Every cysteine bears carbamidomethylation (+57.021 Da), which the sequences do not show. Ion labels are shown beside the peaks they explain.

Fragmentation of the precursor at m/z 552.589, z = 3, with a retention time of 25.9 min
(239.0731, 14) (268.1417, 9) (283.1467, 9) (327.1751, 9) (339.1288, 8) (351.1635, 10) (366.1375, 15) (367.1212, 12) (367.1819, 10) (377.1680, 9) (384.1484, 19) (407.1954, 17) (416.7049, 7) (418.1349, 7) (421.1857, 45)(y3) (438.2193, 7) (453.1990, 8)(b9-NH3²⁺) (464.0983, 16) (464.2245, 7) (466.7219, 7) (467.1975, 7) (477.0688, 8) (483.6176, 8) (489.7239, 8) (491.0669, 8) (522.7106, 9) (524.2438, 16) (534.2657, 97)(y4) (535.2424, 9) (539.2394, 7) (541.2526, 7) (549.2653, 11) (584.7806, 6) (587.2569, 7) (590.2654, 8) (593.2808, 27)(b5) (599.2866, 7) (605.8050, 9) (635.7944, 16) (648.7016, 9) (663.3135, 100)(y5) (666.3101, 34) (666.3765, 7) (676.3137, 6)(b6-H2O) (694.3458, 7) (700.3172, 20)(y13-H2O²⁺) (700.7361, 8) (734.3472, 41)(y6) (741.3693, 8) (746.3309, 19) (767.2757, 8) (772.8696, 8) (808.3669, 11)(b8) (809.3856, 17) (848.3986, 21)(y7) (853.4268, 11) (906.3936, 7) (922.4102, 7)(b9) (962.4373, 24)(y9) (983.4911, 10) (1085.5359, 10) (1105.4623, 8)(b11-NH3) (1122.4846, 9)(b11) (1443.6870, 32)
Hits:
1. THPAWTGGNAQ[Deamidated]LMDR: confident, 99%
Chemical formula: C70H106N22O23S
Monoisotopic mass: 1654.7522 Da
Backbone bonds with an ion: 7 of 14
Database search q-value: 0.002

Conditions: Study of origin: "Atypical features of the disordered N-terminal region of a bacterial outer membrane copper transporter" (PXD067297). The sample originates from Caulobacter vibrioides NA1000. Experimental condition: strain: NA1000; medium: PYE. Protease: trypsin. Source instrument: timsTOF Pro.